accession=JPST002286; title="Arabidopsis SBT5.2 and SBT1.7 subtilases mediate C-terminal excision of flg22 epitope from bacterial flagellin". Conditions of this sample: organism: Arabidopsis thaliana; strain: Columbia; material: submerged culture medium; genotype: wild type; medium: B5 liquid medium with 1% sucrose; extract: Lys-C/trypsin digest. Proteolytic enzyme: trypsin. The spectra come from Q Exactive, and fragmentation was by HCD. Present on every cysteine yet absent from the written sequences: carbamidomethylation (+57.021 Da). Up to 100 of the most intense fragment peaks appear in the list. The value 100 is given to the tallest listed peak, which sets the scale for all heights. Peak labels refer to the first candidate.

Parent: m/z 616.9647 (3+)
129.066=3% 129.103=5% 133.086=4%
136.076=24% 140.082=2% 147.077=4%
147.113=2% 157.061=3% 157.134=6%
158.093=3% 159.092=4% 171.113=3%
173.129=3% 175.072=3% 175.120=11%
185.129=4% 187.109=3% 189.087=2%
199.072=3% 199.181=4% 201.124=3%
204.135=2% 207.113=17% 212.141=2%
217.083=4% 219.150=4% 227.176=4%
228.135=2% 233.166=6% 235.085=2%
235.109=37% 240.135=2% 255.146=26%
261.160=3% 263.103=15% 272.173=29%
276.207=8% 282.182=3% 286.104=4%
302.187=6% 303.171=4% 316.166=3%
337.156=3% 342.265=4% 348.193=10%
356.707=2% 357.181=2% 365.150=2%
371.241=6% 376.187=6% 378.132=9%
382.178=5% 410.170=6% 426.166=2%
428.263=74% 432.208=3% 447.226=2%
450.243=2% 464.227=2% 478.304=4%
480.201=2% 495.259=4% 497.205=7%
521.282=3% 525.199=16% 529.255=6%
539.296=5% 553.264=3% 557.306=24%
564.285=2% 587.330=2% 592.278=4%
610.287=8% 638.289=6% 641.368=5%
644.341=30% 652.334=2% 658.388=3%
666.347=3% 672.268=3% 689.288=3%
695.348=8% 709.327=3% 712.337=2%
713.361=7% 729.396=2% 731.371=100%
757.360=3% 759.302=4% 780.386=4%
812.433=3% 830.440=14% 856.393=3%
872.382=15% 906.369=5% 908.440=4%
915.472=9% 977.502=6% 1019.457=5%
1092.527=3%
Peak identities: y1 +R = 175.120, y2 +P = 272.173, y3 +V = 371.241, y4 +G = 428.263, y5 +E = 557.306, y6 +S = 644.341, y7 +S = 731.371, y8 +V = 830.440, y9 +F = 977.502, y10 +D = 1092.527, b2 +YA = 235.109, b3 +I = 348.193, b4 +F = 495.259, b5 +D = 610.287, b6 +F = 757.360, b7 +D = 872.382, b8 +F = 1019.457, y1-17 = 158.093, y2-17 = 255.146, y5-18 = 539.296, y7-18 = 713.361, y7-18^2 = 357.181, y8-18 = 812.433, b5-18 = 592.278, a2 = 207.113, int(SS-28) = 147.077, int(SS-18) = 157.061, int(AI-28) = 157.134, int(SS) = 175.072, int(AI) = 185.129, int(VS) = 187.109, int(SE-28) = 189.087, int(SE-18) = 199.072, int(SE) = 217.083, int(IF-28) = 233.166, int(IF) = 261.160, int(FD) = 263.103, int(IFD) = 376.187, int(DFD) = 378.132, int(FDF) = 410.170, int(AIFD) = 447.226, int(FDFD) = 525.199, Imm-Y = 136.076
Suggested sequence: YAIFDFDFVSSEGVPR 99%
PTMs: none | Theoretical neutral mass: 1847.8730 Da | Precursor error: -0.4 ppm | Intensity explained: 74% | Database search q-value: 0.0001 | Observed mass: 1847.872 Da | Residues whose order the peaks leave open: Y1-A2